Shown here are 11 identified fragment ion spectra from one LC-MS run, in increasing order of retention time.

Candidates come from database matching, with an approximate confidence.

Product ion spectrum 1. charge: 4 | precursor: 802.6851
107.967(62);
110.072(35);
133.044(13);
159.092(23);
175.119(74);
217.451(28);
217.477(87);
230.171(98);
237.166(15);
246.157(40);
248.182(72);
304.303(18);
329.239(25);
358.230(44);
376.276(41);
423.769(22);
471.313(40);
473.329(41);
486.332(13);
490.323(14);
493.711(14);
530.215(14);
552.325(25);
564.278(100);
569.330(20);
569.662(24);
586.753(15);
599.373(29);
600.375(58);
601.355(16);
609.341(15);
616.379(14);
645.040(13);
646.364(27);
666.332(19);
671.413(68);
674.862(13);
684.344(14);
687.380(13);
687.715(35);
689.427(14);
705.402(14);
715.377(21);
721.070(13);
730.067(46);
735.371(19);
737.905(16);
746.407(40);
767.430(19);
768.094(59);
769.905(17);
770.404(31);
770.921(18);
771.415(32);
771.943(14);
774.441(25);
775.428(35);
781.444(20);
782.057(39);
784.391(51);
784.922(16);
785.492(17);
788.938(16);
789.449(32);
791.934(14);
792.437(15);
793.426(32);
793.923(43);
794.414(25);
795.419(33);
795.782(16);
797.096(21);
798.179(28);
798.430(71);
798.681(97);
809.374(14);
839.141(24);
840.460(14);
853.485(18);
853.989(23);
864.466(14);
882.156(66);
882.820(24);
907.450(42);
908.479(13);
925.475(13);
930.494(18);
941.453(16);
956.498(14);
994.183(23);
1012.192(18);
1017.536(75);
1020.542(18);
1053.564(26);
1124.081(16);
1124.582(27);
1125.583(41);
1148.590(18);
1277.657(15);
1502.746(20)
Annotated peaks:
y1+: 175.119
y4+: 564.278
y7+: 907.450
y8+: 1020.542
y9+: 1148.590
y10+: 1277.657
y12+: 1502.746
y13++: 930.494
b3++: 423.769
b5++: 552.325
b6++: 609.341
b7++: 674.862
b8++: 853.485
b8+++: 569.330
b11+++: 687.380
b12+++: 730.067
b15+++: 839.141
b16+++: 882.156
prec-H2O++++: 798.179
prec-NH3++++: 798.430
whole tag: 230.171
b8+++ 13C: 569.662
prec-NH3++++ 13C: 798.681
b8++ 13C: 853.989
Putative IDs:
- [TMT6plex]-K[TMT6plex]MQQENMK[TMT6plex]PQEQLTLEPYER (confidence 99%)

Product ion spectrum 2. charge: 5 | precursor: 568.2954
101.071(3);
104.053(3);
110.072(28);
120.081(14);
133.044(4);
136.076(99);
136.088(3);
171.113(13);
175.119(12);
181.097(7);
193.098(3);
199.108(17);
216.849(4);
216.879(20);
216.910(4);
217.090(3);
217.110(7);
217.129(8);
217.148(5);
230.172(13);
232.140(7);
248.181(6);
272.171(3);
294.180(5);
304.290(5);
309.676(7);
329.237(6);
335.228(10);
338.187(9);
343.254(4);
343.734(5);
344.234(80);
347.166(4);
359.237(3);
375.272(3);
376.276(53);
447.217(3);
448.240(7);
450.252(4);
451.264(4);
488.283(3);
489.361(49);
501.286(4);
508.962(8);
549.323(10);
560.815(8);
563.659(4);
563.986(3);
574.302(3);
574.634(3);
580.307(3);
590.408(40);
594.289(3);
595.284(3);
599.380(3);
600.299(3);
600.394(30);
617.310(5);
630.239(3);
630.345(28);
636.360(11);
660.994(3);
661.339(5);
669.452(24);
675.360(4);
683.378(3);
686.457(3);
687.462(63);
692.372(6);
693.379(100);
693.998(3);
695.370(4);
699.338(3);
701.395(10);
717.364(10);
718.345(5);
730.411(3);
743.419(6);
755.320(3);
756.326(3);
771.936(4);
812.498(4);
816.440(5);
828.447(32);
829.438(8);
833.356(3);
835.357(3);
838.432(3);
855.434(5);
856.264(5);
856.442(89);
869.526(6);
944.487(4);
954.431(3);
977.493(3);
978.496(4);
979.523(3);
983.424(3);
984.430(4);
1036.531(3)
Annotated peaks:
y1+: 175.119
y3+: 451.264
y4+: 580.307
y5+: 717.364
y6+: 816.440
y7+: 944.487
y14+++: 574.302
y15+++: 617.310
y16+++: 660.994
b1+: 329.237
b3+: 630.345
b4+: 743.419
imm(Q): 101.071
imm(M): 104.053
imm(H): 110.072
imm(Y): 136.076
y14+++ 13C: 574.634
Putative IDs:
- [TMT6plex]-VWDLNMEGRPVETHQVHEYLR (confidence 99%)

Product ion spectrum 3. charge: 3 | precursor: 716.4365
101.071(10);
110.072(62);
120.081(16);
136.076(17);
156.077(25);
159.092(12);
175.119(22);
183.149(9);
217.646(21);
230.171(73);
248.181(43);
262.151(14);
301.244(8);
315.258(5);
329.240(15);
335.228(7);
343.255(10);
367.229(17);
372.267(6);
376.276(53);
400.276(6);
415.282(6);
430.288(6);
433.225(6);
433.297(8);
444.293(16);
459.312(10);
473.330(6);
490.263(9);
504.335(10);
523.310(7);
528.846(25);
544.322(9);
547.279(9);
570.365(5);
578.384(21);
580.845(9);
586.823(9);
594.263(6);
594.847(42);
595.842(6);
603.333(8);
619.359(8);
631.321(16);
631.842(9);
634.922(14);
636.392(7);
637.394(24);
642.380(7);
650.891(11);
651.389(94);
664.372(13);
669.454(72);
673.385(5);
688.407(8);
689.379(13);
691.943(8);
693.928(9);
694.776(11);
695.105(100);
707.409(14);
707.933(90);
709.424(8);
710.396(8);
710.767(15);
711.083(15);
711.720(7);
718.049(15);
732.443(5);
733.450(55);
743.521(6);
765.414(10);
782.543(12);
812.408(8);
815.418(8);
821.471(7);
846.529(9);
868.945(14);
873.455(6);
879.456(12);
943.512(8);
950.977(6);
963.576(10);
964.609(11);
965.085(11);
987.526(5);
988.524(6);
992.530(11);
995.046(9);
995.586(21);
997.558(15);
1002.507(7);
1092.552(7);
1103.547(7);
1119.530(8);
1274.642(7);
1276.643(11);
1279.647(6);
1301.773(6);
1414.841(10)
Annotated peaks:
y1+: 376.276
y2+: 523.310
y3+: 636.392
y4+: 733.450
y4++: 367.229
y5+: 846.529
b3+: 743.521
b3++: 372.267
b6++: 544.322
b7++: 594.847
b8+: 1301.773
b8++: 651.389
b9+: 1414.841
b9++: 707.933
y2-CH4SO+: 459.312
y4-CH4SO+: 669.454
y4-CH4SO++: 335.228
b8-H2O++: 642.380
prec-CH4SO+++: 695.105
prec-NH3+++: 710.767
whole tag: 230.171
Putative IDs:
- [TMT6plex]-GVK[TMT6plex]PSC[Carbamidomethyl]TIIPLM[Oxidation]K[TMT6plex] (confidence 98%)

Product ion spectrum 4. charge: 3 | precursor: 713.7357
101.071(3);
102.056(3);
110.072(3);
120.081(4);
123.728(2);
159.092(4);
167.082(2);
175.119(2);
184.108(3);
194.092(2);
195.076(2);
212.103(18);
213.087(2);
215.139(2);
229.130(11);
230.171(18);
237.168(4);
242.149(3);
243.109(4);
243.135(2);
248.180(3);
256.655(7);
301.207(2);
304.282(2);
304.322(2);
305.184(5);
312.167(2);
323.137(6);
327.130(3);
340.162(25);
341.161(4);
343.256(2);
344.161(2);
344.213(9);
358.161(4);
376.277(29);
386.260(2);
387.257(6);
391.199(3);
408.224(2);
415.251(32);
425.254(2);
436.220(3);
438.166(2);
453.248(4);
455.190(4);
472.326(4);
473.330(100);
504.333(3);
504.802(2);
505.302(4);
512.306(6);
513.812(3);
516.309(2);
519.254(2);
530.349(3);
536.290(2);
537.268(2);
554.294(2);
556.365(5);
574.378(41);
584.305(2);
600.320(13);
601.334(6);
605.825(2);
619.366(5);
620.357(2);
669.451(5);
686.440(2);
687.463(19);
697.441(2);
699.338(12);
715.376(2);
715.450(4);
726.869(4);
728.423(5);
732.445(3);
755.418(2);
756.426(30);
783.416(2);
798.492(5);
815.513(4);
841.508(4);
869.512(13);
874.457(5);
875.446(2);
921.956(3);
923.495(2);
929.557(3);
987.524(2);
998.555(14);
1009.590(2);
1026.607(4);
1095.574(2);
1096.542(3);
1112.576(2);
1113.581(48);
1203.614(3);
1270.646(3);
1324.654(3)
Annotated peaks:
y1+: 376.277
y2+: 473.330
y2++: 237.168
y3+: 574.378
y4+: 687.463
y5+: 815.513
y6+: 929.557
y7+: 1026.607
y7++: 513.812
b1+: 344.213
b2+: 415.251
b3+: 512.306
b5+: 756.426
b6+: 869.512
b7+: 998.555
b8+: 1113.581
y3-H2O+: 556.365
y4-H2O+: 669.451
y5-NH3+: 798.492
y7-NH3+: 1009.590
y7-H2O++: 504.802
y7-NH3++: 505.302
b8-H2O+: 1095.574
b8-NH3+: 1096.542
a2+: 387.257
PN-CO internal: 184.108
PN internal: 212.103
DP internal: 213.087
LT internal: 215.139
QL internal: 242.149
NQ internal: 243.109
LE internal: 243.135
DPN internal: 327.130
PNQ internal: 340.162
LED internal: 358.161
PNQL internal: 453.248
DPNQ internal: 455.190
PNQLT internal: 554.294
PPFLE internal: 584.305
PPFLED internal: 699.338
imm(Q): 101.071
imm(E): 102.056
imm(F): 120.081
whole tag: 230.171
Putative IDs:
- [TMT6plex]-NAPPFLEDPNQLTPK[TMT6plex] (confidence 99%)

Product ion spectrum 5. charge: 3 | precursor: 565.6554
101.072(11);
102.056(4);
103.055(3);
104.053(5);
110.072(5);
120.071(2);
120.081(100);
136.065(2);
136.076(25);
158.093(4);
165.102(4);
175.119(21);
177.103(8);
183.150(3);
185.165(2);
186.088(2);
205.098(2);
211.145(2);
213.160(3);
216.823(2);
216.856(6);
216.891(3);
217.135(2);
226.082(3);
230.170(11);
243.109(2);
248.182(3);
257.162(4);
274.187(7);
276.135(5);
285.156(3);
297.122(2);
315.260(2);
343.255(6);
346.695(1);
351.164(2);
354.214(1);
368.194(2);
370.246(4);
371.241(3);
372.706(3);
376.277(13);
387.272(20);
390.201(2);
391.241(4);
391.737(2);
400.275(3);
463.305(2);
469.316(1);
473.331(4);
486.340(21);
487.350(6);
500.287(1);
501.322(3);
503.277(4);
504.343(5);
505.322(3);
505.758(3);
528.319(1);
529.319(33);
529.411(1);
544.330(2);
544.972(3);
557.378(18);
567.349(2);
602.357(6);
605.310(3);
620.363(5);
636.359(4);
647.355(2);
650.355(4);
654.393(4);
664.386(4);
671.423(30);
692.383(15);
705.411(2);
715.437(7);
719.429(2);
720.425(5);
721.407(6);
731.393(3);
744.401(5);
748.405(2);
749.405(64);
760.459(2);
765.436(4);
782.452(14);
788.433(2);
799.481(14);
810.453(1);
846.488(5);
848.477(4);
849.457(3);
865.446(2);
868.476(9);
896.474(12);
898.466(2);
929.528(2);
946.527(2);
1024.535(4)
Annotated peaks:
y1+: 175.119
y2+: 274.187
y3+: 387.272
y4+: 486.340
y5+: 557.378
y6+: 671.423
y7+: 799.481
b1+: 343.255
b2+: 400.275
b3+: 529.319
b4+: 692.383
b5+: 749.405
b6+: 896.474
b7+: 1024.535
y1-NH3+: 158.093
y2-NH3+: 257.162
y3-NH3+: 370.246
y4-NH3+: 469.316
y6-NH3+: 654.393
y7-NH3+: 782.452
y8-NH3+: 929.528
b5-H2O+: 731.393
a1+: 315.260
a3+: 501.322
a4+: 664.386
a5+: 721.407
a6+: 868.476
GF-CO internal: 177.103
VL-CO internal: 185.165
NA internal: 186.088
GF internal: 205.098
VL internal: 213.160
QN internal: 243.109
FQ internal: 276.135
NAV internal: 285.156
imm(Q): 101.072
imm(E): 102.056
imm(F): 120.081
imm(Y): 136.076
whole tag: 230.170
Putative IDs:
- [TMT6plex]-LGEYGFQNAVLVR (confidence 99%)
Probably mixed in: [TMT6plex]-C[Carbamidomethyl]LFASGSPFEPVR, charge 3, m/z 565.97; its peaks: y3+ 371.241, y4+ 500.287, y5+ 647.355, b3+ 650.355, y6+ 744.401, b6+ 865.446

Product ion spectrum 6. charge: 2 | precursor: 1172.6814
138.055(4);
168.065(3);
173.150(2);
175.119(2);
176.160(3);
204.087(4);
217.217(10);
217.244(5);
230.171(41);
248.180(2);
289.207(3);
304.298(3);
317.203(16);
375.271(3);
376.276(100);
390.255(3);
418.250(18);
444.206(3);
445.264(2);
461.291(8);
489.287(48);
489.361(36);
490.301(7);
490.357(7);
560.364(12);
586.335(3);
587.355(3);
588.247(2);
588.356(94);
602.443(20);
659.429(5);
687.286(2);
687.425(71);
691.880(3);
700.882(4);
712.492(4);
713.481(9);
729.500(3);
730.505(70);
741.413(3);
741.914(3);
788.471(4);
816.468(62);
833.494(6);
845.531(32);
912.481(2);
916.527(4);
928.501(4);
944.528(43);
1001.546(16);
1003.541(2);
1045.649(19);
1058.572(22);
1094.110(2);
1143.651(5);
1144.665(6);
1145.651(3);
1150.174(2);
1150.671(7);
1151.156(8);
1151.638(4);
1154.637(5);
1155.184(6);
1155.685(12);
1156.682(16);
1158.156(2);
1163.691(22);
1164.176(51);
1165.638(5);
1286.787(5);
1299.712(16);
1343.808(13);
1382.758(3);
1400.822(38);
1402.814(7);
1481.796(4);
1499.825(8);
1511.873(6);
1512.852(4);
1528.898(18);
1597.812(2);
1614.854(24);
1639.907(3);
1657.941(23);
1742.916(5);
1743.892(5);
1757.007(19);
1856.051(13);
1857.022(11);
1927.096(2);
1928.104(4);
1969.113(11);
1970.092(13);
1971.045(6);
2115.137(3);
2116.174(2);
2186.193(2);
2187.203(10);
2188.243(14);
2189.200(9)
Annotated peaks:
y1+: 376.276
y2+: 489.361
y3+: 602.443
y4+: 730.505
y5+: 845.531
y7+: 1045.649
y9+: 1286.787
y10+: 1343.808
y11+: 1400.822
y12+: 1528.898
y13+: 1657.941
y14+: 1757.007
y15+: 1856.051
y16+: 1927.096
b1+: 317.203
b2+: 418.250
b3+: 489.287
b4+: 588.356
b5+: 687.425
b6+: 816.468
b7+: 944.528
b8+: 1001.546
b9+: 1058.572
b11+: 1299.712
b13+: 1499.825
b14+: 1614.854
b15+: 1742.916
y4-H2O+: 712.492
y4-NH3+: 713.481
y8-H2O+: 1155.685
y8-NH3+: 1156.682
y12-NH3+: 1511.873
y13-H2O+: 1639.907
b10-NH3+: 1154.637
b12-H2O+: 1382.758
b14-NH3+: 1597.812
a1+: 289.207
a2+: 390.255
a3+: 461.291
a4+: 560.364
a5+: 659.429
a6+: 788.471
a7+: 916.527
prec-NH3++: 1164.176
whole tag: 230.171
y16+ 13C: 1928.104
Putative IDs:
- [TMT6plex]-STAVVEQGGIQTVDQLIK[TMT6plex] (confidence 99%)

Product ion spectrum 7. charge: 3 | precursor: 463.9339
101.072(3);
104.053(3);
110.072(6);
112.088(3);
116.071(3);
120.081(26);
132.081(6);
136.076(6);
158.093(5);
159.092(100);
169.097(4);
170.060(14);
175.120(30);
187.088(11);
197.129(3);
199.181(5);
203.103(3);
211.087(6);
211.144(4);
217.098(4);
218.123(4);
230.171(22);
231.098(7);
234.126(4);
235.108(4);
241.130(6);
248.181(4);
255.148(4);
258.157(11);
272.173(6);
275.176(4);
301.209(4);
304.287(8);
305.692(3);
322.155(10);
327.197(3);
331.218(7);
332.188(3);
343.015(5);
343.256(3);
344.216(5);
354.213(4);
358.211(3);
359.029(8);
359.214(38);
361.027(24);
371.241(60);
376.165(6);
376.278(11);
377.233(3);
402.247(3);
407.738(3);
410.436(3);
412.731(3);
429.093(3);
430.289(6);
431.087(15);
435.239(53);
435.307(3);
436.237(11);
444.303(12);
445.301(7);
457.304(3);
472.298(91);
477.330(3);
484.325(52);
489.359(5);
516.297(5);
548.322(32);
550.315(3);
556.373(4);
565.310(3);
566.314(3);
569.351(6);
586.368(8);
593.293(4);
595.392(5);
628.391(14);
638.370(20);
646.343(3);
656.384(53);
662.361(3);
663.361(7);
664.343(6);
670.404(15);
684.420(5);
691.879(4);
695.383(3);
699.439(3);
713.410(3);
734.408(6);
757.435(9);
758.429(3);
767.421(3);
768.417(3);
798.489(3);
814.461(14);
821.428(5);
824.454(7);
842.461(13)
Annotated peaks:
y1+: 175.120
y2+: 322.155
y3+: 435.239
y3++: 218.123
y4+: 548.322
y5+: 734.408
y6+: 821.428
b1+: 359.214
b2+: 472.298
b3+: 569.351
b4+: 656.384
b5+: 842.461
y1-NH3+: 158.093
y2-CH4SO+: 258.157
y3-CH4SO+: 371.241
y4-CH4SO+: 484.325
y5-CH4SO+: 670.404
y6-CH4SO+: 757.435
b4-H2O+: 638.370
b5-H2O+: 824.454
a1+: 331.218
a2+: 444.303
a4+: 628.391
LP internal: 211.144
imm(M): 104.053
imm(R-NH3): 112.088
imm(W): 159.092
whole tag: 230.171
Putative IDs:
- [TMT6plex]-ELPSWILM[Oxidation]R (confidence 99%)

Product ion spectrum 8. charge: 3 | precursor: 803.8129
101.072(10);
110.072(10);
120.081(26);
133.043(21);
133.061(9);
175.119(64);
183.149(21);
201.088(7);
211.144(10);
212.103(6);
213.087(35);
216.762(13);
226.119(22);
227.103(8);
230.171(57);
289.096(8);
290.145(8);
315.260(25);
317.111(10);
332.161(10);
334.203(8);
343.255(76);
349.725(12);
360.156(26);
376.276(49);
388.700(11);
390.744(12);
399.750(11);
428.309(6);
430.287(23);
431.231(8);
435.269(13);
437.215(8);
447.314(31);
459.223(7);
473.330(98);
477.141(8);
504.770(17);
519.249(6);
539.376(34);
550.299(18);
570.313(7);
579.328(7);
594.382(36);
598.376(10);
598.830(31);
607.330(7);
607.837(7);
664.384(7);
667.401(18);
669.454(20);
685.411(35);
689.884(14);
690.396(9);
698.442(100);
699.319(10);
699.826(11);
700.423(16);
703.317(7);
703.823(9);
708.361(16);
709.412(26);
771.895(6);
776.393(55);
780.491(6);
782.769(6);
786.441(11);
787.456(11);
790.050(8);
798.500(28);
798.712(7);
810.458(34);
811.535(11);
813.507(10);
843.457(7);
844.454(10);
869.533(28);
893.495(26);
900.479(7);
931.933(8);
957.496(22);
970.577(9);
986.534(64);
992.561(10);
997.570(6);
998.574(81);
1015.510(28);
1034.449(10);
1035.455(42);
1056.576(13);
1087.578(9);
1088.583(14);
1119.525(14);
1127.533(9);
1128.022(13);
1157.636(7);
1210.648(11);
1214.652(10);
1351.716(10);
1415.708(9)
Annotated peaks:
y1+: 376.276
y2+: 473.330
y4+: 698.442
y4++: 349.725
y5+: 811.535
y9++: 598.376
b2+: 428.309
b4+: 669.454
b6+: 813.507
b9+: 1056.576
b10+: 1157.636
b11+: 1214.652
imm(Q): 101.072
whole tag: 230.171
Putative IDs:
- [TMT6plex]-VVLQGSGEGTGLSALLPQPK[TMT6plex] (confidence 99%)

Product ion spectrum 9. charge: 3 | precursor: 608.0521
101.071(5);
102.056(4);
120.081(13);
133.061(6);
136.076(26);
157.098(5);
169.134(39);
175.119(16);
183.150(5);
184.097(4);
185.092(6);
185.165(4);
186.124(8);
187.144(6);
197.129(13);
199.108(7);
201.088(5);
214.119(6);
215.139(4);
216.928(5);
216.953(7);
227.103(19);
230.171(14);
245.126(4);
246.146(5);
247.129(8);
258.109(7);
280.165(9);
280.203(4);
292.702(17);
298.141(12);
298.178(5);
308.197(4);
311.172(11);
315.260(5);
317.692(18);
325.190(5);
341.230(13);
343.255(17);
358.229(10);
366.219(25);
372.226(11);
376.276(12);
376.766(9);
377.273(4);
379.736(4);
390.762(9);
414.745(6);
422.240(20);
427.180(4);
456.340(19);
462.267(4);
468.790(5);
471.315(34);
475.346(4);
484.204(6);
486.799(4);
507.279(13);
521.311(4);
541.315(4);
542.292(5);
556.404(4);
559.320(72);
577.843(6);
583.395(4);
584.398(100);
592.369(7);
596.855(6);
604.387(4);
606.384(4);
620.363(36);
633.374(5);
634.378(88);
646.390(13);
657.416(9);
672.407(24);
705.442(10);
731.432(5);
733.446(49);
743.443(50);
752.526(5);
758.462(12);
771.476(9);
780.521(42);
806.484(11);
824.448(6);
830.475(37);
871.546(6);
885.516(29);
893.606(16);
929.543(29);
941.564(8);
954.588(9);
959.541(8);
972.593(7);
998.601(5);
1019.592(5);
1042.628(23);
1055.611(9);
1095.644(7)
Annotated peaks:
y1+: 175.119
y6+: 646.390
y7+: 743.443
y7++: 372.226
y8+: 830.475
y9+: 929.543
y10+: 1042.628
b1+: 343.255
b2+: 456.340
b3+: 584.398
b5+: 780.521
b6+: 893.606
a1+: 315.260
a3+: 556.404
a5+: 752.526
QPV internal: 325.190
imm(Q): 101.071
whole tag: 230.171
Putative IDs:
- [TMT6plex]-LLQPVIVSPSGTILR (confidence 99%)

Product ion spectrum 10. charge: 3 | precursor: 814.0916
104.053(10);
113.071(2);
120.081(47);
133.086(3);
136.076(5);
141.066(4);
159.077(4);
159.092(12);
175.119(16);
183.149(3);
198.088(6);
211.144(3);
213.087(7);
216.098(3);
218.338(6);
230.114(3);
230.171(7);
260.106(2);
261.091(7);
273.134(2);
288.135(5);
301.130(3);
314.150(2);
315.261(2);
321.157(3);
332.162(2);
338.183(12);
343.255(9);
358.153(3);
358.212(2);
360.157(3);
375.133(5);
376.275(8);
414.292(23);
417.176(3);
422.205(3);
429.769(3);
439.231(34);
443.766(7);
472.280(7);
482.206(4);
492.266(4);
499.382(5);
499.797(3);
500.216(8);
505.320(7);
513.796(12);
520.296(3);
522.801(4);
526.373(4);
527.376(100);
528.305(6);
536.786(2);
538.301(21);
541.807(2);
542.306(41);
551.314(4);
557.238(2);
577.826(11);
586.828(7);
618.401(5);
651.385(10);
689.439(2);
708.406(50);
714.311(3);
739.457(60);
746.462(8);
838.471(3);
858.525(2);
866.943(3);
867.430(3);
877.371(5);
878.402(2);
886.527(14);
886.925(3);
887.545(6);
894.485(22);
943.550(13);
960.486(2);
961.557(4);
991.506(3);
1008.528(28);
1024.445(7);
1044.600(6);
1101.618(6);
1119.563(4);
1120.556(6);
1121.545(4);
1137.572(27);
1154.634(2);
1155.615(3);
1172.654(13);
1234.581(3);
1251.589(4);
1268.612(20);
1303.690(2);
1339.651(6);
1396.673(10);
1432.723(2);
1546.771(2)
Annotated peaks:
y1+: 175.119
y2+: 338.183
y3+: 439.231
y4+: 538.301
y5+: 651.385
y6+: 708.406
y7+: 894.485
y8+: 1008.528
y9+: 1137.572
y10+: 1268.612
y11+: 1339.651
y12+: 1396.673
b1+: 343.255
b2+: 414.292
b3+: 527.376
b5+: 739.457
b6+: 886.527
b7+: 943.550
b8+: 1044.600
b9+: 1101.618
b10+: 1172.654
b11+: 1303.690
b13+: 1546.771
y2-NH3+: 321.157
y3-NH3+: 422.205
y8-NH3+: 991.506
y9-H2O+: 1119.563
y10-NH3+: 1251.589
b10-H2O+: 1154.634
a1+: 315.261
a3+: 499.382
a6+: 858.525
GT-H2O internal: 141.066
GT internal: 159.077
IP-CO internal: 183.149
GTG-H2O internal: 198.088
IP internal: 211.144
PD internal: 213.087
GTG internal: 216.098
TGA internal: 230.114
GAM internal: 260.106
ME internal: 261.091
NW-CO internal: 273.134
NW internal: 301.130
NWG internal: 358.153
PDF internal: 360.157
MEN internal: 375.133
PDFG internal: 417.176
imm(M): 104.053
imm(F): 120.081
imm(Y): 136.076
imm(W): 159.092
whole tag: 230.171
Putative IDs:
- [TMT6plex]-IAIPDFGTGAMENWGLVTYR (confidence 99%)

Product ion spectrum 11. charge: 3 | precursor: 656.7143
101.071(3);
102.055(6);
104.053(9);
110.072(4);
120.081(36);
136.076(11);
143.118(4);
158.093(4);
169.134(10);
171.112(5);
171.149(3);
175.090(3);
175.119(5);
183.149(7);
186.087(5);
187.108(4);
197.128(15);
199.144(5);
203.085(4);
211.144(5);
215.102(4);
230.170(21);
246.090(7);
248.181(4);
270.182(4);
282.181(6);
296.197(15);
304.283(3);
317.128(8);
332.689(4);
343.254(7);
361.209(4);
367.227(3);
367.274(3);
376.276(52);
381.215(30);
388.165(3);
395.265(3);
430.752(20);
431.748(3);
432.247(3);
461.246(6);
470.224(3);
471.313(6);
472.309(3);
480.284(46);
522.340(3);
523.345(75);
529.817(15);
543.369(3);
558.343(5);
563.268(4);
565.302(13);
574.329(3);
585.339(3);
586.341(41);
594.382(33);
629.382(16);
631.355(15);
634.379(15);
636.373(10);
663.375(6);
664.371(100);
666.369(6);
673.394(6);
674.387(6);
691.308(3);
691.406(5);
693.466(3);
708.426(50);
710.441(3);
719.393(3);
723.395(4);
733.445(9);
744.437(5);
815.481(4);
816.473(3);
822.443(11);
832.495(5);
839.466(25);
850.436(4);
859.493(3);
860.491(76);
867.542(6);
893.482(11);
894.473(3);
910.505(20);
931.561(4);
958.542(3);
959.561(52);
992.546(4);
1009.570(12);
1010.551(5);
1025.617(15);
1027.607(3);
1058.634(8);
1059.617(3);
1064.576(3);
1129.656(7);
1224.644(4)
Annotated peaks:
y1+: 376.276
y2+: 523.345
y3+: 594.382
y4+: 708.426
y5+: 839.466
y6+: 910.505
y7+: 1009.570
b1+: 361.209
b3+: 565.302
b4+: 664.371
b6+: 860.491
b7+: 959.561
b8+: 1058.634
b9+: 1129.656
y5-NH3+: 822.443
y6-NH3+: 893.482
y7-NH3+: 992.546
a2+: 480.284
a4+: 636.373
a6+: 832.495
a7+: 931.561
VA-CO internal: 143.118
NA-CO internal: 158.093
VP-CO internal: 169.134
VA internal: 171.112
VV-CO internal: 171.149
AM-CO internal: 175.090
NA internal: 186.087
VP internal: 197.128
VV internal: 199.144
AM internal: 203.085
MN internal: 246.090
VVA internal: 270.182
VPV internal: 296.197
AMN internal: 317.128
AMNA internal: 388.165
VPVV internal: 395.265
imm(M): 104.053
imm(F): 120.081
whole tag: 230.170
Putative IDs:
- [TMT6plex]-MFGVPVVVAMNAFK[TMT6plex] (confidence 99%)

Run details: Sample: Rattus norvegicus. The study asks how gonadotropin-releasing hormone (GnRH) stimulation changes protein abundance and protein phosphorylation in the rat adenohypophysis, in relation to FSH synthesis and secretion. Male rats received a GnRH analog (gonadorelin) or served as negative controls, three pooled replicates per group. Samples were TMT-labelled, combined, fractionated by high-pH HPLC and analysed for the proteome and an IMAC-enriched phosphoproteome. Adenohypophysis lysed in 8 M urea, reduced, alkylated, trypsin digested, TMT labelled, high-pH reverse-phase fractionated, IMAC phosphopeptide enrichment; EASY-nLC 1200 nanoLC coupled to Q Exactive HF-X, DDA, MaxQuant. Experimental condition: material: adenohypophysis; multiplexed conditions: negative control and GnRH (gonadorelin) treated. Protein cleavage by trypsin. Fragmentation used: HCD.